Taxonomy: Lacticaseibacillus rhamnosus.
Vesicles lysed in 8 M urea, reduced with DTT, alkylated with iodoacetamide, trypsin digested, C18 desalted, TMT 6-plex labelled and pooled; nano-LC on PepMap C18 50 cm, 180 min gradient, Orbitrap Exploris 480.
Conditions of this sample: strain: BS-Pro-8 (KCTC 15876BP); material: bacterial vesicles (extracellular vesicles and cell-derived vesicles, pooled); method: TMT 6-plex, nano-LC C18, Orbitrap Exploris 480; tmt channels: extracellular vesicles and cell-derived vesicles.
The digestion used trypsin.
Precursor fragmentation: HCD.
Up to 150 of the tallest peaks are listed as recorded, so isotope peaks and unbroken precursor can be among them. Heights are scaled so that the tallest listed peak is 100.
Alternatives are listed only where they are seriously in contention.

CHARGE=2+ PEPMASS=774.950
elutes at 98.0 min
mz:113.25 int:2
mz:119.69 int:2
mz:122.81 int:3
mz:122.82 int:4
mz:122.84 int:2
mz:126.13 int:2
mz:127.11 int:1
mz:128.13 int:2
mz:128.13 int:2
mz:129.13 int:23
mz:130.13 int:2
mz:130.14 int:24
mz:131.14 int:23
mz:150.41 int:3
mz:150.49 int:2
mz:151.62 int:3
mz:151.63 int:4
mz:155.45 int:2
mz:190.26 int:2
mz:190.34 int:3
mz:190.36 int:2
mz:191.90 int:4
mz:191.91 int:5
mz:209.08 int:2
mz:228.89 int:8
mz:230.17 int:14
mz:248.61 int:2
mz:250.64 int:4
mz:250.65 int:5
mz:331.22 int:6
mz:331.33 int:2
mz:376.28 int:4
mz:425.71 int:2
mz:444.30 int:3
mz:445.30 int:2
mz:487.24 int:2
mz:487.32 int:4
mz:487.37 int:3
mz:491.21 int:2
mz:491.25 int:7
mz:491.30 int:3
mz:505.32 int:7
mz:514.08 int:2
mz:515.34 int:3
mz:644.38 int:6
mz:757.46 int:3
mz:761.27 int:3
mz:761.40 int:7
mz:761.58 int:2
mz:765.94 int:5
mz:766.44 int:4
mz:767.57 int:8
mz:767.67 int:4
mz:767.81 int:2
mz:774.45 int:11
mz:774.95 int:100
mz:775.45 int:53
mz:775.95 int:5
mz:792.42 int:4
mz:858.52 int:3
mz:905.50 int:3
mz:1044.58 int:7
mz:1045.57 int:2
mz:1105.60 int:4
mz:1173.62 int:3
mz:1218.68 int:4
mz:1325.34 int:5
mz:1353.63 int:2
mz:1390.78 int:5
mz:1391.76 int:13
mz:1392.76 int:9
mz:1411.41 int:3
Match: [TMT6plex]-TLAELTADEK[TMT6plex]
Confidence in the match: 99%
Lower-ranked matches: none in contention
Matched intensity: 65%
Backbone bonds with an ion: 8 of 9
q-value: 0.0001
Measured neutral mass: 1547.885 Da
Residues the ladder does not order: A7-D8
Peak assignments:
- 126.13: tag reporter
- 128.13: tag reporter
- 128.13: tag reporter
- 129.13: tag reporter
- 130.13: tag reporter
- 130.14: tag reporter
- 131.14: tag reporter
- 230.17: whole tag
- 331.22: b1
- 376.28: y1
- 444.30: b2
- 445.30: b2 iso1
- 505.32: y2
- 515.34: b3
- 644.38: b4
- 757.46: b5
- 765.94: precursor-H2O²⁺
- 766.44: precursor-H2O²⁺ iso1
- 774.95: precursor²⁺
- 775.45: precursor²⁺ iso1
- 775.95: precursor²⁺ iso2
- 792.42: y5
- 858.52: b6
- 905.50: y6
- 1044.58: b8
- 1105.60: y8
- 1173.62: b9
- 1218.68: y9